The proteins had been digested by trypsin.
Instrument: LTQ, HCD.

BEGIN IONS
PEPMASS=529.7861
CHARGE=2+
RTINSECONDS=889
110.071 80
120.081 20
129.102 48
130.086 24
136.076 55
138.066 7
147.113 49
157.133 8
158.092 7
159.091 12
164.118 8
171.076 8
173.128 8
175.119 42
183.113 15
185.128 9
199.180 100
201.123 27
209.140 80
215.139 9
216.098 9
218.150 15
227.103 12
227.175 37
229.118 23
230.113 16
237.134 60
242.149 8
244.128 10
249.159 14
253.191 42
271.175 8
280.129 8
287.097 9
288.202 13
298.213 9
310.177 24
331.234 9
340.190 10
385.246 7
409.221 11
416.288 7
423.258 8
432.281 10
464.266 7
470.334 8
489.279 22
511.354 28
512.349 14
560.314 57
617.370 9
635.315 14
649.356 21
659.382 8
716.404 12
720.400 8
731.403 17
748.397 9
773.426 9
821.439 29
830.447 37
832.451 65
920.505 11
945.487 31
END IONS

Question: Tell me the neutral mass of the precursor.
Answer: 1057.558 Da, found by subtracting 1.00728 from the m/z and multiplying the difference by 2.

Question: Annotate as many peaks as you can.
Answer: 175.119 is y1 +R, 288.202 is y2 +L, 489.279 is y5 +SGG, 560.314 is y6 +A, 659.382 is y7 +V, 716.404 is y8 +G, 773.426 is y9 +G, 830.447 is y10 +G, 229.118 is b2 +LD, 158.092 is y1-17, 271.175 is y2-17, 201.123 is a2, 216.098 is int ASG, 287.097 is int DGGG

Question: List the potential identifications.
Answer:
- LDGGGVASGGLR (0.99)
Probable co-eluting peptide: ILTNNATIAK, 2+, precursor 529.81. Ions: 147.113 is y1, 218.150 is y2, 227.175 is b2, 331.234 is y3, 432.281 is y4, 731.403 is y7, 832.451 is y8